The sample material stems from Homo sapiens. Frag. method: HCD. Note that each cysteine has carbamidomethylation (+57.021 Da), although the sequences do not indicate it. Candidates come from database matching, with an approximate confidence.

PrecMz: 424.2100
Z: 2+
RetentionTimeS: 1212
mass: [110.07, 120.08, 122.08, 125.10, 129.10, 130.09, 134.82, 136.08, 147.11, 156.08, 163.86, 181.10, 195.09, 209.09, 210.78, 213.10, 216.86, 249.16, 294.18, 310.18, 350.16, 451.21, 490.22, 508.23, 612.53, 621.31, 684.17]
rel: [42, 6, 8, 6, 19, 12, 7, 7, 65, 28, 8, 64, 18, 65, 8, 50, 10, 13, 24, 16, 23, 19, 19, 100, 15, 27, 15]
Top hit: EPLGTHGH
Posterior probability: 0.90
Modified residues: none
Mass error: +8.3 ppm
Cleavages seen: 6 of 7
Source protein: Pre-rRNA-processing protein TSR1 homolog (TSR1, Q2NL82)
Species: Homo sapiens
Precursor neutral mass: 846.405 Da
Fragment assignments: 110.07 (imm H); 156.08 (y1); 195.09 (y2-H2O); 209.09 (b2-H2O); 213.10 (y2); 350.16 (y3); 451.21 (y4); 490.22 (y5-H2O); 508.23 (y5); 621.31 (y6)